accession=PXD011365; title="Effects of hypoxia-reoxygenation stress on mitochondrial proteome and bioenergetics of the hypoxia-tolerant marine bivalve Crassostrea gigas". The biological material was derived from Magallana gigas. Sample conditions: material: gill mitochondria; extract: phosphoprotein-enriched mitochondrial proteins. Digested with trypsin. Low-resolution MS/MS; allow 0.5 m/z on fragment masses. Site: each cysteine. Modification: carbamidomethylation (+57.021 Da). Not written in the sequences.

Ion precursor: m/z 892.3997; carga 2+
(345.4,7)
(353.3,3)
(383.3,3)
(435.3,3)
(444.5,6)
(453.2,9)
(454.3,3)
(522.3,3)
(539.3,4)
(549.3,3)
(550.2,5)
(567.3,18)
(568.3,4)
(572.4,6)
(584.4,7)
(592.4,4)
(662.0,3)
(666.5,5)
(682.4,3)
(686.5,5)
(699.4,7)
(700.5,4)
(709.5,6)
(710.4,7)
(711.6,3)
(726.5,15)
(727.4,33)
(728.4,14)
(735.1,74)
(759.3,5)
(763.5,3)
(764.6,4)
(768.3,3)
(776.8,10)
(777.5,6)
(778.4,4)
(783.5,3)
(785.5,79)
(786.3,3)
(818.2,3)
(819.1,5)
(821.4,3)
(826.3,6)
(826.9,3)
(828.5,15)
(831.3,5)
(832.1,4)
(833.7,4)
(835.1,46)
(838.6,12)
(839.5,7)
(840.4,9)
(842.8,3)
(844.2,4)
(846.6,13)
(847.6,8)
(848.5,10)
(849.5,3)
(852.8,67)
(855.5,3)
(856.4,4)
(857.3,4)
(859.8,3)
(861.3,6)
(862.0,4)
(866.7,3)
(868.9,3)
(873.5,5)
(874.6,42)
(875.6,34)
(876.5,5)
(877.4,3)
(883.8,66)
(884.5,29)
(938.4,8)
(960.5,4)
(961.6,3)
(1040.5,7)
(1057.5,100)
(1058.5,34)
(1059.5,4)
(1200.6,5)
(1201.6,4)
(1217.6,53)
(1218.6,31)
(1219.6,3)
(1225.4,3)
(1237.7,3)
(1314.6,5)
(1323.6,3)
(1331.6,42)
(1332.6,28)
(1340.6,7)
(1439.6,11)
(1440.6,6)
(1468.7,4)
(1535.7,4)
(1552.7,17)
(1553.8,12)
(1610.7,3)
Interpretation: DVTHNCPNCNQVIGR
Match probability: 0.99
Chemical formula: C70H114N26O25S2 | Calculated mass: 1782.7890 Da | Share of listed intensity explained: 67% | Bond coverage: 13 of 14 | Precursor neutral mass: 1782.785 Da | Stretches of unproven order: G14-R15
Annotation: {"y3": 345.4, "b4-H2O": 435.3, "y4": 444.5, "b4": 453.2, "b4 isotope": 454.3, "a5": 539.3, "b5-H2O": 549.3, "b5-NH3": 550.2, "b5": 567.3, "b5 isotope": 568.3, "y5": 572.4, "y6": 686.5, "a6": 699.4, "b6-NH3": 710.4, "b6": 727.4, "b6 isotope": 728.4, "y12 2+": 735.1, "y13 2+": 785.5, "y7-H2O": 828.5, "y14 2+": 835.1, "y7": 846.6, "y7 isotope": 847.6, "parent-H2O 2+": 883.8, "b8": 938.4, "y8": 960.5, "y8 isotope": 961.6, "y9-NH3": 1040.5, "y9": 1057.5, "y9 isotope": 1058.5, "y10-NH3": 1200.6, "y10-NH3 isotope": 1201.6, "y10": 1217.6, "y10 isotope": 1218.6, "y11-NH3": 1314.6, "b11-NH3": 1323.6, "y11": 1331.6, "y11 isotope": 1332.6, "b11": 1340.6, "b12": 1439.6, "b12 isotope": 1440.6, "y12": 1468.7, "b13-NH3": 1535.7, "b13": 1552.7, "b13 isotope": 1553.8}